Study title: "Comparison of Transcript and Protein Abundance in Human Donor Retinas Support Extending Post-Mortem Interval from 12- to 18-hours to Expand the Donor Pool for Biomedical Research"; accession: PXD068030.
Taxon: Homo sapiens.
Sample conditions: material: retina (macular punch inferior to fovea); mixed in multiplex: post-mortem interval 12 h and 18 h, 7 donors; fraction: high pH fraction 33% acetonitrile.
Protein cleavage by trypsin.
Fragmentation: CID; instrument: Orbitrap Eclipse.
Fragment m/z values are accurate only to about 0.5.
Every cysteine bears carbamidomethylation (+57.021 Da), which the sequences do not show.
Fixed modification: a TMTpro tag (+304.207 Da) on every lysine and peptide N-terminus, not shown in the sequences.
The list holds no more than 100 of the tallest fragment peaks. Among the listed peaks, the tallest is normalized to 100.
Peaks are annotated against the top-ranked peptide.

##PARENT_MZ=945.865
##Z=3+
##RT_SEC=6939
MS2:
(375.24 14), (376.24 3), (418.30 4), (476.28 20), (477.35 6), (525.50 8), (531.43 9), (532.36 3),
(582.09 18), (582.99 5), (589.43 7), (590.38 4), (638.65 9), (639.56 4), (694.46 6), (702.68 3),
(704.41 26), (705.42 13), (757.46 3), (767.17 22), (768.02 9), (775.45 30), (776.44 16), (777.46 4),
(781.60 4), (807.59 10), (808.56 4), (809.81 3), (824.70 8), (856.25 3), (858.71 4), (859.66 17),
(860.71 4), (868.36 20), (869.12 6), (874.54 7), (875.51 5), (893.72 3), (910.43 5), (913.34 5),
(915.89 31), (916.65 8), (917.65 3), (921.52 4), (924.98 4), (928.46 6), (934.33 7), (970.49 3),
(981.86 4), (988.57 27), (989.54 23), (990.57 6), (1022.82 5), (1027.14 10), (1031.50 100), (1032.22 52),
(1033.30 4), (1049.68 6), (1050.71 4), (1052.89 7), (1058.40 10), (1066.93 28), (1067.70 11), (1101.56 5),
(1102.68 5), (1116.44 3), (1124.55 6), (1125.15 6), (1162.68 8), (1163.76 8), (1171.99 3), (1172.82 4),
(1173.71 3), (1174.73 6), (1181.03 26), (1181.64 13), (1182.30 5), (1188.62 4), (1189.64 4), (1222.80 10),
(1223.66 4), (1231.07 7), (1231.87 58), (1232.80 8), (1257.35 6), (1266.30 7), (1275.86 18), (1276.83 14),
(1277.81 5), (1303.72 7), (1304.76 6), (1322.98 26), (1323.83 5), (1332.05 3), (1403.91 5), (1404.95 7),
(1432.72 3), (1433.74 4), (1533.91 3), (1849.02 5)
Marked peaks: 1031.50 = b15++ | 915.89 = b13-H2O++ | 775.45 = y7+ | 1066.93 = b16++ | 988.57 = y9+ | 704.41 = y6+ | 1181.03 = b18++ | 767.17 = b10++ | 476.28 = y4+ | 868.36 = b12++ | 582.09 = b7++ | 1275.86 = b8+ | 776.44 = y7+ isotope | 375.24 = y3+ | 1276.83 = b8+ isotope | 705.42 = y6+ isotope | 807.59 = b4+ | 531.43 = b2+ | 638.65 = b8++ | 525.50 = b6++ | 1162.68 = b7+ | 589.43 = y5+ | 874.54 = y8+ | 1303.72 = y12+ | 1049.68 = b6+ | 694.46 = b3+ | 1304.76 = y12+ isotope | 477.35 = y4+ isotope | 1101.56 = y10+ | 1403.91 = b9+ | 418.30 = b1+ | 808.56 = b4+ isotope | 1188.62 = y11+ | 921.52 = b5+ | 1050.71 = b6+ isotope | 1189.64 = y11+ isotope | 376.24 = y3+ isotope | 757.46 = y7-H2O+ | 532.36 = b2+ isotope | 1432.72 = y13+
Rank 1: IIYLNQLLQEDSLNVADLTSLR 0.99
Bond coverage: 19 of 21; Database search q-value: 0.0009